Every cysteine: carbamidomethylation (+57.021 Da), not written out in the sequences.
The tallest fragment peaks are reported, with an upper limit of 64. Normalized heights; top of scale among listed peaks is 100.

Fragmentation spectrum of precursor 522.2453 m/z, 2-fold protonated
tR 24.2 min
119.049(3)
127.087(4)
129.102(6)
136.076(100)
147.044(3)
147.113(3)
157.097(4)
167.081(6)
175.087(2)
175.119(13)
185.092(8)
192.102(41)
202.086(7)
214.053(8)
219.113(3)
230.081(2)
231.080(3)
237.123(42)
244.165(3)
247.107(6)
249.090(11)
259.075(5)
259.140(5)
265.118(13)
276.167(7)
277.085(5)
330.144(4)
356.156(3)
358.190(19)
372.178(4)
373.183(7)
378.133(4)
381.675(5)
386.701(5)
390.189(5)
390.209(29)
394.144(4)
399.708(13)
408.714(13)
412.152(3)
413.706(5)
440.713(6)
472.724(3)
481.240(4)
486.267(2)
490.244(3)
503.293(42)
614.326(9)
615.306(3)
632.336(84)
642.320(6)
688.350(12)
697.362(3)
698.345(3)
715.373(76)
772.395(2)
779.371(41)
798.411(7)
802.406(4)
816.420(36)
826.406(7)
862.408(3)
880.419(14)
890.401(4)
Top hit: YTM[+15.9949]EINTR - 99%
Elemental formula: C43H70N12O16S
Calculated monoisotopic mass: 1042.4753 Da
Error: +0.7 ppm
Share of listed intensity explained: 76%
Source protein: Polyunsaturated fatty acid lipoxygenase ALOX12 (ALOX12, P18054)
Species: Homo sapiens
Fragment matches: {"175.12": "y1", "276.17": "y2", "390.21": "y3", "503.29": "y4", "632.34": "y5", "779.37": "y6", "390.19": "y6^2+", "880.42": "y7", "440.71": "y7^2+", "265.12": "b2", "412.15": "b3", "259.14": "y2-NH3", "373.18": "y3-NH3", "486.27": "y4-NH3", "614.33": "y5-H2O", "615.31": "y5-NH3", "715.37": "y6-CH4SO", "358.19": "y6-CH4SO^2+", "381.68": "y6-NH3^2+", "816.42": "y7-CH4SO", "862.41": "y7-H2O", "408.71": "y7-CH4SO^2+", "247.11": "b2-H2O", "394.14": "b3-H2O", "237.12": "a2", "490.24": "prec-CH4SO^2+", "231.08": "int TM[+15.9949]-H2O", "249.09": "int TM[+15.9949]", "259.08": "int M[+15.9949]E-H2O", "277.09": "int M[+15.9949]E", "378.13": "int TM[+15.9949]E", "136.08": "imm. Y"}

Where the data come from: The sample under study is from Homo sapiens. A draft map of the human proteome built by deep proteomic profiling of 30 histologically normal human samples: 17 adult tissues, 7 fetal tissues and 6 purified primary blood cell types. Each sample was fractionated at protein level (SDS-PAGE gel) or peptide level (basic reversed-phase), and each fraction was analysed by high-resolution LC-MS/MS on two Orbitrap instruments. Experimental condition: clinical group: histologically normal; time: adult; material: platelets; extract: SDS-PAGE gel protein fractionation; method: gel fractionation, LTQ Orbitrap Elite; fraction: 08. The peptides come from proteins digested with trypsin. Tandem mass spectra were obtained by HCD.